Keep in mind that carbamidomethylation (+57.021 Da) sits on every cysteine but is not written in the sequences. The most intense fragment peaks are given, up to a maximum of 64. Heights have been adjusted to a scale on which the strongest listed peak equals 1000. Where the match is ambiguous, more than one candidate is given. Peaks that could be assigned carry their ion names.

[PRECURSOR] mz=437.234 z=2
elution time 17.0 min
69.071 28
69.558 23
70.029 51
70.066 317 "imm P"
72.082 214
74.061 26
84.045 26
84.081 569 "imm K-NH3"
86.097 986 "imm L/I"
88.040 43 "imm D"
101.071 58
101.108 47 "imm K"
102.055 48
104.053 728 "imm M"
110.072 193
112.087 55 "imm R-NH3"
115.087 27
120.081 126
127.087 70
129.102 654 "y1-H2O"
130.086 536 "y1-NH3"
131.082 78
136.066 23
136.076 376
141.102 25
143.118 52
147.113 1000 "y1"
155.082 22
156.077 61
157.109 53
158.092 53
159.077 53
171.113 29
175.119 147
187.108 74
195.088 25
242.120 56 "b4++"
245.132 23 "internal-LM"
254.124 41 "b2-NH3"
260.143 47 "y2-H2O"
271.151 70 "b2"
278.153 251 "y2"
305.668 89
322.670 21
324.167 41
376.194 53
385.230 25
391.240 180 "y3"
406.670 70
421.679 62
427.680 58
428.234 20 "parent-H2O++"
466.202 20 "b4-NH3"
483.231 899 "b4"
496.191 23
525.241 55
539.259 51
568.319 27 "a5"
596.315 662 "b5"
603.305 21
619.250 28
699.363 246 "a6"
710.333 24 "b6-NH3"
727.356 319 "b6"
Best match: RNPDLMK [0.95]
Molecular formula: C36H64N12O11S | Calculated mass: 872.4538 Da | Bond coverage: 4 of 6 | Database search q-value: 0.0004 | From protein: Signal recognition particle protein (ffh, A0ABX6EHS4) | Location: 389-395

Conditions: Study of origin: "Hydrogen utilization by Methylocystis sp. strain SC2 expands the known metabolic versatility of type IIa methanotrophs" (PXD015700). Sample organism: Methylocystis hydrogenophila. The study tests whether the type IIa methanotroph Methylocystis sp. strain SC2 can use hydrogen together with methane to raise biomass and protein yield. Cultures were grown at different CH4/O2 ratios with or without added H2, and their proteomes were compared by label-free proteomics. Experimental condition: strain: SC2; material: cells. The proteins had been digested by trypsin. Measurements were performed with Q Exactive as the instrument.